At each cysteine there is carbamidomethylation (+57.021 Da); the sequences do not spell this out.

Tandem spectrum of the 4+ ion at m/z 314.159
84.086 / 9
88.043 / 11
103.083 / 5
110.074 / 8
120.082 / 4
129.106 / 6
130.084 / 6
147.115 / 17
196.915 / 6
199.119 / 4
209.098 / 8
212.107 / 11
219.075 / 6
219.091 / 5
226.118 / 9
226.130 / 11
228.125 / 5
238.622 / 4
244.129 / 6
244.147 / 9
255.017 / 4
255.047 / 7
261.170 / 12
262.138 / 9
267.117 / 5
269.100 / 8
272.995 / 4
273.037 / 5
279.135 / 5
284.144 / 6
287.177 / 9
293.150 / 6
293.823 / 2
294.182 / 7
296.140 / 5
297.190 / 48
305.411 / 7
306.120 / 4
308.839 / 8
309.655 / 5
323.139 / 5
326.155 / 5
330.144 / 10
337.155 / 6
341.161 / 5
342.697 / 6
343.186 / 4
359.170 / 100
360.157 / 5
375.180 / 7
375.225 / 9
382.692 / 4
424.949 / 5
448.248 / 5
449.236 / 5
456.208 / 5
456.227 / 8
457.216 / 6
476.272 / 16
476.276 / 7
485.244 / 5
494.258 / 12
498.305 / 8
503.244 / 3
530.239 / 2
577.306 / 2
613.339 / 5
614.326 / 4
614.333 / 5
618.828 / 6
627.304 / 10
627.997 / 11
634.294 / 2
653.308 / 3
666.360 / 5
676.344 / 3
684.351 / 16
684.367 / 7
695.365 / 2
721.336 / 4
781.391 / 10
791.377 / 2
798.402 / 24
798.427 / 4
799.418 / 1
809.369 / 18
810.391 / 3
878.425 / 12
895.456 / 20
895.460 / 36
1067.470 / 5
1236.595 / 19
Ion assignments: imm(H) (110.074), y1-NH3+ (130.084), y1+ (147.115), b2-H2O+ (226.130), y2-H2O+ (244.129), y2+ (262.138), precursor-H2O++++ (309.655), b3-H2O+ (341.161), b3+ (359.170), y3+ (375.225), b4+ (456.227), y4+ (476.272), y5+ (613.339), y6-H2O+ (666.360), y6+ (684.367), y7-NH3+ (781.391), y7+ (798.402), y8-NH3+ (878.425), y8+ (895.460)
What it could be:
1. RSDPNAHTLDK (firm, 99%)
Formula: C51H84N18O19 | Monoisotopic mass: 1252.6160 Da | Explained intensity: 37% | Bonds covered: 8 of 10 | Precursor neutral mass: 1252.607 Da

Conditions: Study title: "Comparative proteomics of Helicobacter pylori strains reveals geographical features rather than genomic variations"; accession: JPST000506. Protein digestion was performed with trypsin.